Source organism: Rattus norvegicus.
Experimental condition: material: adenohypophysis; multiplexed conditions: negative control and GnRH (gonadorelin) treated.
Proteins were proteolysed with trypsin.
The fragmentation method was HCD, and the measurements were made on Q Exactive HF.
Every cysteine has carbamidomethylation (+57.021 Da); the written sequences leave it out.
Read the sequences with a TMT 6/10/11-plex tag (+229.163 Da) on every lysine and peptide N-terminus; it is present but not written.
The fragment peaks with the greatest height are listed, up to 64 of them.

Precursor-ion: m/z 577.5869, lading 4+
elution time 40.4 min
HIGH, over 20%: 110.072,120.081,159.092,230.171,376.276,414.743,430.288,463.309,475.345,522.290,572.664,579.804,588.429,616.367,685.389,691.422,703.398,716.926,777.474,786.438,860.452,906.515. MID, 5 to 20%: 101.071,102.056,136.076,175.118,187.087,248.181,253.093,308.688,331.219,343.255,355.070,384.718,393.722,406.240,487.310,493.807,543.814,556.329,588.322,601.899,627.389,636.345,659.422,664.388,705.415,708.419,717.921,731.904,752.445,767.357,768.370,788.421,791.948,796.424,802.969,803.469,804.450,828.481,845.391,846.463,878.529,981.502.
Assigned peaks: 376.28: y1; 475.35: y2; 588.43: y3; 601.90: y6^2+; 716.93: y8^2+; 752.45: y9^2+; 802.97: y10^2+; 331.22: b1; 430.29: b2; 616.37: b3; 703.40: b4; 804.45: b5; 731.90: b9^2+; 796.42: b10^2+; 860.45: b11^2+; 708.42: y8-NH3^2+; 685.39: b4-H2O; 786.44: b5-H2O; 487.31: internal-KE; 588.32: internal-DDK; 101.07: imm(Q); 102.06: imm(E); 159.09: imm(W); 230.17: tag ion; 803.47: y10^2+ isotope
Top candidate: TVWSTADDKEQLVK
Probability correct: 0.99
Mods: only the fixed ones
Molecular formula: C95[13C]12H174N21[15N]3O31
Monoisotopic mass: 2306.3090 Da
Share of listed intensity explained: 47%
Cleavages seen: 12 of 13
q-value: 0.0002